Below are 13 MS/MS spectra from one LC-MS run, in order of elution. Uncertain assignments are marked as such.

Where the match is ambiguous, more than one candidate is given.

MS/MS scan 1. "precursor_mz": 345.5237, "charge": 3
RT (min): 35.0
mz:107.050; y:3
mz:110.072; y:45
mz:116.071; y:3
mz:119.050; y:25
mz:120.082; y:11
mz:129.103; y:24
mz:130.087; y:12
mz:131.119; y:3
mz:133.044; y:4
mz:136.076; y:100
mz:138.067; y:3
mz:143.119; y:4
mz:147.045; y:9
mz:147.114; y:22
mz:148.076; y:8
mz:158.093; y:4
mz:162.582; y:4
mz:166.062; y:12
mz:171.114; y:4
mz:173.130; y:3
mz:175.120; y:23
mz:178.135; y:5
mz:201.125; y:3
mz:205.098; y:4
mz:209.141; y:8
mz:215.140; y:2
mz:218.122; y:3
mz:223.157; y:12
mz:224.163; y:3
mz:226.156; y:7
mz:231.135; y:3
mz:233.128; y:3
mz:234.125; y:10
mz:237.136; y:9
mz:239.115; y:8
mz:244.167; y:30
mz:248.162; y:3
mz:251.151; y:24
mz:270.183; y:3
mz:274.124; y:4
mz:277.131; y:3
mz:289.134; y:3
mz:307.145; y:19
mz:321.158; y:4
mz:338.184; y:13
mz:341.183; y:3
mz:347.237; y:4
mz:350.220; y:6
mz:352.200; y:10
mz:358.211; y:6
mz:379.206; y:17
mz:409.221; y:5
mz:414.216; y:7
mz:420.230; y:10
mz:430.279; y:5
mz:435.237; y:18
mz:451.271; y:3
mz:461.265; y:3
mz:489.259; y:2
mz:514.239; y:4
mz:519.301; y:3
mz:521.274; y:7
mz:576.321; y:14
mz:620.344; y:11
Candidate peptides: unknown

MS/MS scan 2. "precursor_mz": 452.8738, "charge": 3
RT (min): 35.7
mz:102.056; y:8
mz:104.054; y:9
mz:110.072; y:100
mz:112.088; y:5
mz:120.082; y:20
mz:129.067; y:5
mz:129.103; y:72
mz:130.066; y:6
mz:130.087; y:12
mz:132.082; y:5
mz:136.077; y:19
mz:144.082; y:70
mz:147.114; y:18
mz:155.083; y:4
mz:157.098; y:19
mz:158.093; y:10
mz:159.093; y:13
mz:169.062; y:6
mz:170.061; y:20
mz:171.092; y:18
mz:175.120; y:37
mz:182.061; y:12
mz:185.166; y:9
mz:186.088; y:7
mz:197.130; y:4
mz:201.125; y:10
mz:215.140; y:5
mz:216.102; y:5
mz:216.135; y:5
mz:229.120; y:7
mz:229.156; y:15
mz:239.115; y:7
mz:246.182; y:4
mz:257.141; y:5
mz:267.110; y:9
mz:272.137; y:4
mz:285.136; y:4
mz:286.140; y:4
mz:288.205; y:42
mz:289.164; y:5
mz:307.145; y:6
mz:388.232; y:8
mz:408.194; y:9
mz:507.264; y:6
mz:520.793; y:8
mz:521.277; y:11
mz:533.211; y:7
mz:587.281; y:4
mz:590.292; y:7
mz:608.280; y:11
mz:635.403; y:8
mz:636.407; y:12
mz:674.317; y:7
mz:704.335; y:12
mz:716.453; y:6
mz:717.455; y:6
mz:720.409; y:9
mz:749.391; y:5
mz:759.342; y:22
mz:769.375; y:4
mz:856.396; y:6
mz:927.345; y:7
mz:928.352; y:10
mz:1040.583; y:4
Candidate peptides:
1. WENASGDMYKR (leaning)
Peak identities: 102.056 = immonium E | 104.054 = immonium M | 112.088 = immonium R-NH3 | 136.077 = immonium Y | 158.093 = y1-NH3 | 159.093 = immonium W | 175.120 = y1 | 769.375 = y6 | 856.396 = y7

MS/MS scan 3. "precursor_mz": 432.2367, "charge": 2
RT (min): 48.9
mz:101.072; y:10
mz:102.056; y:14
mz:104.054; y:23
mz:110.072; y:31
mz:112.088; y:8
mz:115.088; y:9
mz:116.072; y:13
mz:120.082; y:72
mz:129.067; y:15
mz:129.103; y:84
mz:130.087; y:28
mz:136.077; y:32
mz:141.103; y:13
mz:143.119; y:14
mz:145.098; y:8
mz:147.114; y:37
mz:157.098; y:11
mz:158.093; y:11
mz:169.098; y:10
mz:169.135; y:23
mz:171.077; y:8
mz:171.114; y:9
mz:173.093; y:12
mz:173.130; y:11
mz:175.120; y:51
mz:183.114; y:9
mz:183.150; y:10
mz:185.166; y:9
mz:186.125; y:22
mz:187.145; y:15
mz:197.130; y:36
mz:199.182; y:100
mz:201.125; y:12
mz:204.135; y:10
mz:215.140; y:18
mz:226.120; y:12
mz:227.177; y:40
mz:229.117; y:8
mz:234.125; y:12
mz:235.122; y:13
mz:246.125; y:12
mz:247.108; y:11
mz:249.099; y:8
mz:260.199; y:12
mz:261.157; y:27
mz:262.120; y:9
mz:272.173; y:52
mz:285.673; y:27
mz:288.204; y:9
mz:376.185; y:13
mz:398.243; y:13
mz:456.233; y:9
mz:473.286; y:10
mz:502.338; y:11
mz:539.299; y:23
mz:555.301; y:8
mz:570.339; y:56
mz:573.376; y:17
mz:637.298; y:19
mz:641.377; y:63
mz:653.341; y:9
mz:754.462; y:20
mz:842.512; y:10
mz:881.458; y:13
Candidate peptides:
1. LINFDNK (tentative)
Peak identities: 120.082 = immonium F | 129.103 = y1-H2O | 130.087 = y1-NH3 | 147.114 = y1 | 199.182 = a2 | 227.177 = b2 | 261.157 = y2 | 376.185 = y3 | 637.298 = y5

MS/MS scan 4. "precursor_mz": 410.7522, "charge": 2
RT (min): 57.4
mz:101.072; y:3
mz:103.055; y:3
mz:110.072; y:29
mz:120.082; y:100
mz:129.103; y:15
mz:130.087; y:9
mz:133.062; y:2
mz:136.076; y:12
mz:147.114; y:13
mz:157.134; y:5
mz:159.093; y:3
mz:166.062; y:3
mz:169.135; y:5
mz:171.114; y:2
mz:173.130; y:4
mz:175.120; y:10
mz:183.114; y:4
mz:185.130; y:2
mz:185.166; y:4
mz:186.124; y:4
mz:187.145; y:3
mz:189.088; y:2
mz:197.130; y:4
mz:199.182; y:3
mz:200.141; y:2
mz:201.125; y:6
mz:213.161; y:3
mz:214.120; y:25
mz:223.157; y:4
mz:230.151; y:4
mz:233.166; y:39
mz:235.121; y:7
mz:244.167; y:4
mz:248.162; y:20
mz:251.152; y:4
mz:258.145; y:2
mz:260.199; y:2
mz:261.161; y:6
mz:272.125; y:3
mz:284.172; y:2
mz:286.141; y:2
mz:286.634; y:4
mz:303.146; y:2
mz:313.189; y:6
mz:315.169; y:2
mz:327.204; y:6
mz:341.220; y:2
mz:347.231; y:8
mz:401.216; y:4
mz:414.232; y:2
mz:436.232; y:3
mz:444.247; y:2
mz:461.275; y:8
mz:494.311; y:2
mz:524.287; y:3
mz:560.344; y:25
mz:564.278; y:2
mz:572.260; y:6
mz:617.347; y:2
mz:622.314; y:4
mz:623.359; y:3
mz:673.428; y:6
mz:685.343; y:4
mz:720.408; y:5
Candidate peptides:
1. FIVNVTK (confident)
Bond coverage: 6 of 6
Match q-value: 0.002
Protein match: 26S proteasome regulatory subunit 8 homolog (RPT6, A0A1D8PI93)
Peak identities: 120.082 = immonium F | 129.103 = y1-H2O | 130.087 = y1-NH3 | 147.114 = y1 | 173.130 = internal VT-CO | 183.114 = internal VT-H2O | 185.166 = internal IV-CO | 186.124 = internal VN-CO | 201.125 = internal VT | 213.161 = internal IV | 214.120 = internal VN | 230.151 = y2-H2O | 233.166 = a2 | 248.162 = y2 | 261.161 = b2 | 313.189 = internal VNV | 315.169 = internal NVT | 327.204 = internal IVN | 347.231 = y3 | 444.247 = y4-NH3 | 461.275 = y4 | 560.344 = y5 | 673.428 = y6

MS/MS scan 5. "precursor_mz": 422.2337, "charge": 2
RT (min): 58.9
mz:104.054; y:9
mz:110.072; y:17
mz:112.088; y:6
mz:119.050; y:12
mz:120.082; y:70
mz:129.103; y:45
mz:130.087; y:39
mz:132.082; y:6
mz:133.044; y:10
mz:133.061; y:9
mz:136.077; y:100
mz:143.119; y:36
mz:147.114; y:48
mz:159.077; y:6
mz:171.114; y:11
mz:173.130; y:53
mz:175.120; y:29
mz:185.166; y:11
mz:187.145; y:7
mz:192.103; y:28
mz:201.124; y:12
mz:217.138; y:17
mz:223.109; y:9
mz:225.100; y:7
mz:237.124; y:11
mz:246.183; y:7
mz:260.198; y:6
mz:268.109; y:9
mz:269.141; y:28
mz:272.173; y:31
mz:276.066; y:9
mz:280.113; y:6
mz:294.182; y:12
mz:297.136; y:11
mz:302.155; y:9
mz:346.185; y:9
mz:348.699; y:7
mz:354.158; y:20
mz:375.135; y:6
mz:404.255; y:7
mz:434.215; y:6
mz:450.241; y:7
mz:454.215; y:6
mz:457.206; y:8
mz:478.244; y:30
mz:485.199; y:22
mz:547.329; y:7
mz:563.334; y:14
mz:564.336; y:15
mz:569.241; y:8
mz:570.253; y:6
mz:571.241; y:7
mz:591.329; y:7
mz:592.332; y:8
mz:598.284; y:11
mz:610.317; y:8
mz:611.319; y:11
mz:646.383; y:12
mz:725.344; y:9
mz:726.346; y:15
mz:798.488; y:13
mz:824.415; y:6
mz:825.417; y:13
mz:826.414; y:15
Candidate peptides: not identified

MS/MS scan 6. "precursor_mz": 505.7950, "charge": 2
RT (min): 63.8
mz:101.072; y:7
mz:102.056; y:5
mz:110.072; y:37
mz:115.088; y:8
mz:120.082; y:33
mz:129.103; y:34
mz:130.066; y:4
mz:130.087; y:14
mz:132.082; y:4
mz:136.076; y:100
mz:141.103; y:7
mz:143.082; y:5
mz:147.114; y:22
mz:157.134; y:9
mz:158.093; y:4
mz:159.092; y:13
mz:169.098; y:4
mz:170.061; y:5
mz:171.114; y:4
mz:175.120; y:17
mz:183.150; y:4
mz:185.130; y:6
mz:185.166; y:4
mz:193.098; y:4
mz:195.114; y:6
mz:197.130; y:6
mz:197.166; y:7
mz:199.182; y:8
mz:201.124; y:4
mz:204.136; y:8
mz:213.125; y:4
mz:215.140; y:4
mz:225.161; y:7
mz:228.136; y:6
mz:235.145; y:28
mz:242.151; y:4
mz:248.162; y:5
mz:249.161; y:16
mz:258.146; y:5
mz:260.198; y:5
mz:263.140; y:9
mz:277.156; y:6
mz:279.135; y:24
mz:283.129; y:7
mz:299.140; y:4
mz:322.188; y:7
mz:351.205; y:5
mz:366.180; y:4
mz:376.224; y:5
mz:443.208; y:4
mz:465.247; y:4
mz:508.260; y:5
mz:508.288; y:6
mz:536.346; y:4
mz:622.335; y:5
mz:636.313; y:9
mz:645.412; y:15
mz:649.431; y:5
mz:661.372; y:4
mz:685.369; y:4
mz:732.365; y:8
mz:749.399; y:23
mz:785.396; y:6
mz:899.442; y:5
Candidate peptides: unknown

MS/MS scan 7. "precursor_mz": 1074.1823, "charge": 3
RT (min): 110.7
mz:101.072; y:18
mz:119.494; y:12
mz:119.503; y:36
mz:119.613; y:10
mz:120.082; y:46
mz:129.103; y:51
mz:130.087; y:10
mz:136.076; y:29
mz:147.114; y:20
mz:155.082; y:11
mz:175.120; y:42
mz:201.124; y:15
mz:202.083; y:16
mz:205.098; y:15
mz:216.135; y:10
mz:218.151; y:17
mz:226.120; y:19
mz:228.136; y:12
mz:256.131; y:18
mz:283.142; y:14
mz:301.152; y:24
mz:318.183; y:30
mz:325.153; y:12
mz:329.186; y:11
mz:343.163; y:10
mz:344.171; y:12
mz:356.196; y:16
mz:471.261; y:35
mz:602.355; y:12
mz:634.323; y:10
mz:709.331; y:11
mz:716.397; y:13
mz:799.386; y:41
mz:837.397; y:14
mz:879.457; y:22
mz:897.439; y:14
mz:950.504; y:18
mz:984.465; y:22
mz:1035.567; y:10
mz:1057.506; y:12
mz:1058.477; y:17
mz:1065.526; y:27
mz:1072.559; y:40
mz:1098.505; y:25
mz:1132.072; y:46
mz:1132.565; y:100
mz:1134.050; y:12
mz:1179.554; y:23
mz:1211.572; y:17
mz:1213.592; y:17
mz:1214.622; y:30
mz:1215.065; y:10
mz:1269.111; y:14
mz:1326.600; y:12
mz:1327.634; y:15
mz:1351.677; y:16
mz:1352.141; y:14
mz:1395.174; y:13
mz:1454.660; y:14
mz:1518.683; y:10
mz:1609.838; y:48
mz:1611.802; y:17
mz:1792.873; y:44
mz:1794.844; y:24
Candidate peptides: unassigned

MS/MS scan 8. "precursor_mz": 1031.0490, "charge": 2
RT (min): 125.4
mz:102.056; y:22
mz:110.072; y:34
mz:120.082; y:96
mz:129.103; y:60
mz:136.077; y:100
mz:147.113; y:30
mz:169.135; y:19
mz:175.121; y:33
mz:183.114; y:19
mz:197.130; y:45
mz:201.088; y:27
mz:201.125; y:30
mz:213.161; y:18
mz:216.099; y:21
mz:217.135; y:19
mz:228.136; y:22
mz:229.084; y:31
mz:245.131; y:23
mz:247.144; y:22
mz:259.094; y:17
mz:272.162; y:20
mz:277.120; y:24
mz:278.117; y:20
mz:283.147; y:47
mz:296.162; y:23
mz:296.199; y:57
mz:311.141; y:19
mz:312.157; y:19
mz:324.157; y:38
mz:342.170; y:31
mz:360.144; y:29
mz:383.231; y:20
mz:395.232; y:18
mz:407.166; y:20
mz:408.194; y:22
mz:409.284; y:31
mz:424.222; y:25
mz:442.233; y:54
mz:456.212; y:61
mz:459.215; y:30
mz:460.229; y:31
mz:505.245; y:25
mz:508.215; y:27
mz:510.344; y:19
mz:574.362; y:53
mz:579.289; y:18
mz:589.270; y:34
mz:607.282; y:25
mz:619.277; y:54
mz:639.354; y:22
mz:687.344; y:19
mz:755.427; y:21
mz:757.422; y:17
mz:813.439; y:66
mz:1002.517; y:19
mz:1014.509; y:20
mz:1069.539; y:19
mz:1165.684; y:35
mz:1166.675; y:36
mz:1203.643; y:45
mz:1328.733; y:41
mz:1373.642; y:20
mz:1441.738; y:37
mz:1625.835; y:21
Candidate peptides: no reliable match

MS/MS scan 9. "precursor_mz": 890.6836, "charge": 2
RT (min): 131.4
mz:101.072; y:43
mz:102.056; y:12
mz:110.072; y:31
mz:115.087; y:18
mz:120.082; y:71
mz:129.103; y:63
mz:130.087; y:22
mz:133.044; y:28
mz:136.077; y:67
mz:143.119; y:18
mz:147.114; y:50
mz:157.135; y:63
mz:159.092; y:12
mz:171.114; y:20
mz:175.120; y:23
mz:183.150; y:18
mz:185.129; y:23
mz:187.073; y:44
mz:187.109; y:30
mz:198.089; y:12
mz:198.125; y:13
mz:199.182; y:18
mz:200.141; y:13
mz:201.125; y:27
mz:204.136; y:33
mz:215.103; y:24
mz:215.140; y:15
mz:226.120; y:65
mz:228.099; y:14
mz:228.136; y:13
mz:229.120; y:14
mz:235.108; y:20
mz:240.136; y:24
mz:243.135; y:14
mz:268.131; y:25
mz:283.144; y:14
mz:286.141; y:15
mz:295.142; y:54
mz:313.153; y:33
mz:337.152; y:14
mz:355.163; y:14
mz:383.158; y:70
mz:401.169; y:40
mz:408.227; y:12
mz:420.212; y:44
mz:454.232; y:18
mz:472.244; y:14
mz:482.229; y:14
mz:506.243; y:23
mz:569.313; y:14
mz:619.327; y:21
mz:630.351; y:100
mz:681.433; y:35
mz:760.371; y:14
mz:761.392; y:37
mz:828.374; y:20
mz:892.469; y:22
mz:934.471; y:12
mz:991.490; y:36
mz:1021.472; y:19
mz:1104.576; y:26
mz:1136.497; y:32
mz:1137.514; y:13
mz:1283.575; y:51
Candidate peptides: no confident match

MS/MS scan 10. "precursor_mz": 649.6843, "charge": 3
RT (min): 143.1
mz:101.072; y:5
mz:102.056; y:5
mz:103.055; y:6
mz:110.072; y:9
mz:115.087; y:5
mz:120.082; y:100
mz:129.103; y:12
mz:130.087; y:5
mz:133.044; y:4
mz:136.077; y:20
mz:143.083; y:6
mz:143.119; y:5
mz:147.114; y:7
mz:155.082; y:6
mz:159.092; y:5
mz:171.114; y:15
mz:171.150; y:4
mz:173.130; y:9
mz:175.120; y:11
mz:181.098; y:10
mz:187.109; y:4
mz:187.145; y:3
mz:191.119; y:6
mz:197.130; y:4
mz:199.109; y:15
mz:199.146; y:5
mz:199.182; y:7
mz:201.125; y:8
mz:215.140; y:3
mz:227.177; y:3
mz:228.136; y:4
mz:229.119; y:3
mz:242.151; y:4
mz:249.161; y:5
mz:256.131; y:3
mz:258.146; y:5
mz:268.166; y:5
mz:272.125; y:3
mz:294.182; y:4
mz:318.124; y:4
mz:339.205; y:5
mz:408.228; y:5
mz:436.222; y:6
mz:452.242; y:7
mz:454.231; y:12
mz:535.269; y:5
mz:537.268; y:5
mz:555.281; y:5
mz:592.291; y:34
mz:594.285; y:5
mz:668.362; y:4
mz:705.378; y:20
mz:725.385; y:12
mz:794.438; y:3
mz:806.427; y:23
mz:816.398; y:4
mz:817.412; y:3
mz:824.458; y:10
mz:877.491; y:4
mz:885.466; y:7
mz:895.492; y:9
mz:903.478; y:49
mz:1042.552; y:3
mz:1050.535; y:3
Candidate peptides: unidentified

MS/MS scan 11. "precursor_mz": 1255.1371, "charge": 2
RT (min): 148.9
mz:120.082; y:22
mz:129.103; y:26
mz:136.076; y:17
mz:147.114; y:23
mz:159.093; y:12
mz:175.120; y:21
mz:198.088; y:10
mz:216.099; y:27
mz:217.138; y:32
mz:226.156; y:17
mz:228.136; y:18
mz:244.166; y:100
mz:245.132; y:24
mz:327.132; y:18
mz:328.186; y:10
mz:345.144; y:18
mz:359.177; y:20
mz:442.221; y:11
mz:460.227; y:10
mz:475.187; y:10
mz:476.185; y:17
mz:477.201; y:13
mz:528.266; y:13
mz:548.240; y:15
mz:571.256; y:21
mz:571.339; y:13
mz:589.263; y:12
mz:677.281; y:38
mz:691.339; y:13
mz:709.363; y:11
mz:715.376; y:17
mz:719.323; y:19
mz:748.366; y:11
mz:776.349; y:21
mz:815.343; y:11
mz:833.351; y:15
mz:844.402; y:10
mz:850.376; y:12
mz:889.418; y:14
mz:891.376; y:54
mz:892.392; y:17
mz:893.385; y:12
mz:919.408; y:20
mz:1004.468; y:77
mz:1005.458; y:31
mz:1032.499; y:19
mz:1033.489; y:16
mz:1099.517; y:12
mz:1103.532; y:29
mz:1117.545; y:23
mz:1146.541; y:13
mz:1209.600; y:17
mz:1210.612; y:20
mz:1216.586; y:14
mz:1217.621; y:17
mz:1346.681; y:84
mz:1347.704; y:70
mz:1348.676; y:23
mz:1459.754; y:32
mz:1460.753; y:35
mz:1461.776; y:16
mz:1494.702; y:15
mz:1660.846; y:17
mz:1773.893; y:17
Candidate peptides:
1. MLNTEFNSILPSEYAEVDLVPK (confident)
Bond coverage: 11 of 21
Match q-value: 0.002
Protein match: Glutathione S-transferase omega-like 2 (ECM4, A0A1D8PS56)
Peak identities: 120.082 = immonium F | 129.103 = y1-H2O | 136.076 = immonium Y | 147.114 = y1 | 217.138 = a2 | 226.156 = y2-H2O | 244.166 = y2 | 245.132 = b2 | 328.186 = internal VDL | 359.177 = b3 | 460.227 = b4 | 477.201 = internal PSEY | 571.256 = b5-H2O | 571.339 = y5 | 589.263 = b5 | 677.281 = internal PSEYAE | 833.351 = b7-NH3 | 850.376 = b7 | 919.408 = b8-H2O | 1032.499 = b9-H2O | 1146.541 = b10-NH3 | 1346.681 = y12 | 1459.754 = y13 | 1460.753 = y13 iso1 | 1773.893 = y16

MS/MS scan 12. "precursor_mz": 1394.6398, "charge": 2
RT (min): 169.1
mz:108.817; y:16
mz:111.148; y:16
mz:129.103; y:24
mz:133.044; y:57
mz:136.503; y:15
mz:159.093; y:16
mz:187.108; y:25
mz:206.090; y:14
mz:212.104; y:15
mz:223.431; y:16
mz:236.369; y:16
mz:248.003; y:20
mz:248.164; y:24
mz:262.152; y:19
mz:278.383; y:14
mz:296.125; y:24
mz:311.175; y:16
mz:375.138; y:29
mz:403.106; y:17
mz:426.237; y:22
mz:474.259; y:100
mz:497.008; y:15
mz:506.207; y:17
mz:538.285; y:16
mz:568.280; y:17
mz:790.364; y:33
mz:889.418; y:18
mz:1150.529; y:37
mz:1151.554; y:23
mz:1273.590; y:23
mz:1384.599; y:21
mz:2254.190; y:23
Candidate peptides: not identified

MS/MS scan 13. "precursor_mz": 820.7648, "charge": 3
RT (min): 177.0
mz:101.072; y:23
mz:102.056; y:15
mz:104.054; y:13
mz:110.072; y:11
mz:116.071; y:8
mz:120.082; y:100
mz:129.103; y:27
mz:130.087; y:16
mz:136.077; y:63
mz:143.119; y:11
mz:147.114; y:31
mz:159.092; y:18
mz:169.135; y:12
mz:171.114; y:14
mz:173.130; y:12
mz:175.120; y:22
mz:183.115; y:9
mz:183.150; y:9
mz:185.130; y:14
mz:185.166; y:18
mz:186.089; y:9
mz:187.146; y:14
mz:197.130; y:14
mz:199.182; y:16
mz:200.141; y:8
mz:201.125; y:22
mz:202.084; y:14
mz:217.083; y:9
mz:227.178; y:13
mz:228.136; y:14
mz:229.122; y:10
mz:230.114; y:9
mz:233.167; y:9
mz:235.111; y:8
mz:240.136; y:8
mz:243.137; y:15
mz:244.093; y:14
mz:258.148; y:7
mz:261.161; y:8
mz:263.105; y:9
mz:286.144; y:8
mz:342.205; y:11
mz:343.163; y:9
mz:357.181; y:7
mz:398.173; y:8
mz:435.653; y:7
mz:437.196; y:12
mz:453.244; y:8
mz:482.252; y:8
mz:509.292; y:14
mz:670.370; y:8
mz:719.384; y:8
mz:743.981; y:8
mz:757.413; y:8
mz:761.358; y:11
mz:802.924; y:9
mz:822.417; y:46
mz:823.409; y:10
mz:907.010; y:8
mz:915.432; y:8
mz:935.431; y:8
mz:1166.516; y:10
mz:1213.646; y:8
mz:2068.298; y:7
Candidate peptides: none found

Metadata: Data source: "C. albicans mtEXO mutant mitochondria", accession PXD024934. Sample organism: Candida albicans. Experimental condition: material: isolated mitochondria; extract: FASP trypsin digest. Protease for the digest: trypsin. Recorded with HCD fragmentation (instrument: LTQ Orbitrap Elite).